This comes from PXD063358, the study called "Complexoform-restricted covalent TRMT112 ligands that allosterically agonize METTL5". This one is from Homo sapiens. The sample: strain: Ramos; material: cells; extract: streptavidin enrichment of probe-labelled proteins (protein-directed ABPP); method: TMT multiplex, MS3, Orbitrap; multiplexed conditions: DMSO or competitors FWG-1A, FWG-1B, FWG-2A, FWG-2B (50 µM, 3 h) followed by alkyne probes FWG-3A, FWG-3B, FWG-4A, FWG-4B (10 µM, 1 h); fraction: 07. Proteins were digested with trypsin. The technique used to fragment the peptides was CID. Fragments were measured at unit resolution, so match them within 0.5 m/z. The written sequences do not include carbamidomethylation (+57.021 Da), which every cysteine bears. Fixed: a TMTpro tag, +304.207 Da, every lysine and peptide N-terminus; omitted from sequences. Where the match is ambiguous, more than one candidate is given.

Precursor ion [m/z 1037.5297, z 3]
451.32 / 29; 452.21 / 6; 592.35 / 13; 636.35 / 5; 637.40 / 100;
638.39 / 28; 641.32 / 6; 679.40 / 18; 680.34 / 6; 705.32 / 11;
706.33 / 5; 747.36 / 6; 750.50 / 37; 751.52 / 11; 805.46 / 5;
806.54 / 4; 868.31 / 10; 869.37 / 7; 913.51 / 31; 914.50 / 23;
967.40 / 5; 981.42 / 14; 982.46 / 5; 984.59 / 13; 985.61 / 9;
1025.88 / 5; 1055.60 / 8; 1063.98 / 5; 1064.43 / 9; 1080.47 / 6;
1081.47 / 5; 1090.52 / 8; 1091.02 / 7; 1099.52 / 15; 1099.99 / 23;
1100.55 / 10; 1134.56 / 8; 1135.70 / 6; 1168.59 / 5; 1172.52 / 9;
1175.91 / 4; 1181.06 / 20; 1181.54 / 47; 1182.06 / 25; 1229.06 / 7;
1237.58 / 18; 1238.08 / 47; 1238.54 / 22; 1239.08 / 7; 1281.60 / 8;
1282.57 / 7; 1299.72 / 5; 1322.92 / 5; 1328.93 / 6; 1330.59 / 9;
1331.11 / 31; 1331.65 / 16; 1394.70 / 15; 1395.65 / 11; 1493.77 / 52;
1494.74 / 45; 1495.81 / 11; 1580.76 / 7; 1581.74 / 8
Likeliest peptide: SSLSPDDQFLVSGSSDEAAYIWK, probability 0.99
Mods: only the fixed ones
Formula: C127[13C]14H214N28[15N]4O46
From protein: Denticleless protein homolog (DTL, Q9NZJ0)
Residues: 323-345
Species: Homo sapiens
Measured neutral mass: 3109.567 Da
Order not shown by the fragments: S1-L3, P5-Q8, G13-S15, D16-E17
Marked peaks: 451.32 (y(1)+) | 452.21 (y(1)+ isotope) | 592.35 (b(3)+) | 637.40 (y(2)+) | 638.39 (y(2)+ isotope) | 679.40 (b(4)+) | 680.34 (b(4)+ isotope) | 747.36 (b(11)++) | 750.50 (y(3)+) | 751.52 (y(3)+ isotope) | 913.51 (y(4)+) | 914.50 (y(4)+ isotope) | 984.59 (y(5)+) | 985.61 (y(5)+ isotope) | 1055.60 (y(6)+) | 1064.43 (b(18)++) | 1090.52 (b(19)-H2O++) | 1099.99 (b(19)++) | 1134.56 (b(8)+) | 1135.70 (b(8)+ isotope) | 1172.52 (b(20)-H2O++ or b(20)-NH3++) | 1181.54 (b(20)++) | 1238.08 (b(21)++) | 1281.60 (b(9)+) | 1282.57 (b(9)+ isotope) | 1299.72 (y(8)+) | 1331.11 (b(22)++) | 1394.70 (b(10)+) | 1395.65 (b(10)+ isotope) | 1493.77 (b(11)+) | 1494.74 (b(11)+ isotope) | 1580.76 (b(12)+)